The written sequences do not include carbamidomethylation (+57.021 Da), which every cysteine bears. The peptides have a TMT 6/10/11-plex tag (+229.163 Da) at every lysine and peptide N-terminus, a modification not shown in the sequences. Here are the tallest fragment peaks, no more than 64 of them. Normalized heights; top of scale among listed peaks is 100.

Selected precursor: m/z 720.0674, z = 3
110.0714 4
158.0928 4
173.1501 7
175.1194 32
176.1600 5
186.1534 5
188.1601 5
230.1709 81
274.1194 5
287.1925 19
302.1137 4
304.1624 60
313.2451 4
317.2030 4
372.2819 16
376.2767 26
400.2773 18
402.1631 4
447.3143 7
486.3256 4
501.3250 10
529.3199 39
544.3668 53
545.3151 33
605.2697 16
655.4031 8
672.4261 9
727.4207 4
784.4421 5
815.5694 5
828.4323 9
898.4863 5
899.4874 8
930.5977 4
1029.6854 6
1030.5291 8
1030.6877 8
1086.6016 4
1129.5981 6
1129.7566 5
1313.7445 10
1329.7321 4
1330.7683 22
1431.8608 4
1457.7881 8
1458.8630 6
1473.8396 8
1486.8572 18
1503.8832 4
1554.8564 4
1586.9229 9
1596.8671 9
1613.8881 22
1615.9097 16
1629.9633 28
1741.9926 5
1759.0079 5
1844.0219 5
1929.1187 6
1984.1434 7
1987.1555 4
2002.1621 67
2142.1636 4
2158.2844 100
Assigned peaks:
m/z 175.12: y1
m/z 815.57: y5
m/z 930.60: y6
m/z 1330.77: y9
m/z 1613.89: y12
m/z 317.20: b1
m/z 545.32: b3
m/z 828.43: b6
m/z 158.09: y1-NH3
m/z 1313.74: y9-NH3
m/z 1596.87: y12-NH3
m/z 230.17: tag ion
Peptide: SLDPADERDDVLAKR - 0.90
Mods: only the fixed ones
Molecular formula: C86[13C]8H158N24[15N]2O31
Neutral mass: 2157.180 Da

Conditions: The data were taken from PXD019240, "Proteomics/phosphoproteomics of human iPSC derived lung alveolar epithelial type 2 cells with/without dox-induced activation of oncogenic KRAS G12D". Species of origin: Homo sapiens. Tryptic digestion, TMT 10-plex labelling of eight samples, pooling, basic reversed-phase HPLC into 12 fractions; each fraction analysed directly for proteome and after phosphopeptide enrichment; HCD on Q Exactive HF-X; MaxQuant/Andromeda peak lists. Recorded for this sample: strain: iPSC line with NKX2-1 GFP and SFTPC tdTomato reporters; material: iPSC-derived alveolar epithelial type 2 cells; genotype: doxycycline-inducible KRAS G12D in AAVS1; extract: whole proteome; tmt mix: doxycycline vs vehicle. The enzyme used for digestion was trypsin. Instrument for these spectra: Q Exactive HF-X. The software merged each recognised isotope cluster into one peak at charge 1.